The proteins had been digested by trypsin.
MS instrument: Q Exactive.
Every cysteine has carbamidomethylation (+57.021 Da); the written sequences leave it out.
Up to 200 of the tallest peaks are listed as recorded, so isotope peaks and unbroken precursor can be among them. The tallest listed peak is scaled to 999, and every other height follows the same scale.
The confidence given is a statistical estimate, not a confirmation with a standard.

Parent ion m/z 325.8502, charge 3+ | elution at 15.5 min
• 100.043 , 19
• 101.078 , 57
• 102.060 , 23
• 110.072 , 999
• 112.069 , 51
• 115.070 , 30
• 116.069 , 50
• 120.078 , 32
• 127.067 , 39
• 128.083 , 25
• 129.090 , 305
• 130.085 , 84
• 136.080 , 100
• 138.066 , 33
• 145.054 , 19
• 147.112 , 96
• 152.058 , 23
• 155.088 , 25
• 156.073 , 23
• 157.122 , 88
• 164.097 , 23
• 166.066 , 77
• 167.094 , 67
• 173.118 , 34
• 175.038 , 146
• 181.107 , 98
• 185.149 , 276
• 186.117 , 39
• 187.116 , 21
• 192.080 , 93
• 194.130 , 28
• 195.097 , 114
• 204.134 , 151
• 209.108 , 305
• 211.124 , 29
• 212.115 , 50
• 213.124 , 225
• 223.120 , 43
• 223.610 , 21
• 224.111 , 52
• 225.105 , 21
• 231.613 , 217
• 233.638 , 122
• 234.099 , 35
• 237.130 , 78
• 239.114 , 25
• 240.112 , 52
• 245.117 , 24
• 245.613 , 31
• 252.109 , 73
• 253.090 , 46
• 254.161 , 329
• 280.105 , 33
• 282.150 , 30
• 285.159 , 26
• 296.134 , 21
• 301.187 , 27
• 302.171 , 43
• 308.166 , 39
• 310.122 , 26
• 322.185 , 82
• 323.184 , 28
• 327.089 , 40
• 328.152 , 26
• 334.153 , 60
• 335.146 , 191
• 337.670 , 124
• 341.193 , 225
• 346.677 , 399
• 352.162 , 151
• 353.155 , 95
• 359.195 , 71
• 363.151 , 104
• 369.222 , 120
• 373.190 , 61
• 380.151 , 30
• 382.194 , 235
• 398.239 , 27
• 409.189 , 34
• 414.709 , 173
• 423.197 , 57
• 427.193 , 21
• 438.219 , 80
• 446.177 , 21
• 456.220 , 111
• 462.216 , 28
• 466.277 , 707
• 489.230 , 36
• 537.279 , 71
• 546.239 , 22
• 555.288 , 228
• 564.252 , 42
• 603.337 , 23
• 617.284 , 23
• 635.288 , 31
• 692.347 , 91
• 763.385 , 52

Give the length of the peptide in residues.
It has 9 residues.

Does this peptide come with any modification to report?
No.

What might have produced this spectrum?
1. VIAHVDHGK (prob. 99%)

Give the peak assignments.
110.072: imm. H; 130.085: y1-NH3; 147.112: y1; 204.134: y2; 322.185: internal IAH; 323.184: y3-H2O; 337.670: y6-H2O²⁺; 341.193: y3; 346.677: y6²⁺; 352.162: internal HVD; 373.190: y7-H2O²⁺; 382.194: y7²⁺; 423.197: internal AHVD; 456.220: y4; 537.279: y5-H2O; 555.288: y5; 692.347: y6; 763.385: y7

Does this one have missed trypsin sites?
No, none.